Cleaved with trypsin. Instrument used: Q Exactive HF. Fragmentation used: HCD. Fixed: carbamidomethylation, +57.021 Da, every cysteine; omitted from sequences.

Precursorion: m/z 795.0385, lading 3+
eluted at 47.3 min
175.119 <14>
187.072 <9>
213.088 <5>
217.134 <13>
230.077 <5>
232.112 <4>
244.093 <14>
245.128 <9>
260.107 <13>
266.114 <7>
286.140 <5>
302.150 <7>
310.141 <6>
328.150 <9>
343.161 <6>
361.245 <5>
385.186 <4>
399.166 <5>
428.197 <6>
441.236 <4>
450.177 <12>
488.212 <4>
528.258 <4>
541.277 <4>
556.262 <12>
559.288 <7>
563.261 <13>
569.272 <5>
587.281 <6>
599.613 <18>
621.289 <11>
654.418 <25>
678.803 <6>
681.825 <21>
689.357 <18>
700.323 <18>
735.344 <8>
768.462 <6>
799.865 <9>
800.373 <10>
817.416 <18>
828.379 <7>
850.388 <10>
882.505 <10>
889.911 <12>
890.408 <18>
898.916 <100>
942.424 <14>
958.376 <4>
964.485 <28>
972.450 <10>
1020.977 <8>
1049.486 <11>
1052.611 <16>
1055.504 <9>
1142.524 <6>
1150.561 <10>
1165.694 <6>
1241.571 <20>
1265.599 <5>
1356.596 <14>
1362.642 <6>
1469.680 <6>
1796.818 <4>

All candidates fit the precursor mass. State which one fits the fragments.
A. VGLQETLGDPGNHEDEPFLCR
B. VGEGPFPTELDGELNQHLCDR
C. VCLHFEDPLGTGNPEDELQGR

Option: B; peptide: VGEGPFPTELDGELNQHLCDR.

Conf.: secure
Peak identities:
  175.119 y(1)
  450.177 y(3)
  563.261 y(4)
  700.323 y(5)
  828.379 y(6)
  942.424 y(7)
  1055.504 y(8)
  528.258 y(8)++
  1241.571 y(10)
  621.289 y(10)++
  1356.596 y(11)
  678.803 y(11)++
  1469.680 y(12)
  735.344 y(12)++
  799.865 y(13)++
  850.388 y(14)++
  1796.818 y(15)
  898.916 y(15)++
  972.450 y(16)++
  1020.977 y(17)++
  1049.486 y(18)++
  286.140 b(3)
  343.161 b(4)
  587.281 b(6)
  889.911 y(15)-H2O++
  890.408 y(15)-NH3++
  569.272 b(6)-H2O
  559.288 a(6)
  187.072 internal GE
  217.134 internal PF-CO
  244.093 internal GEG
  245.128 internal PF
  302.150 internal GPF
  310.141 internal PTE-H2O
  328.150 internal PTE
  441.236 internal PTEL
  556.262 internal PTELD
  800.373 y(13)++ M+1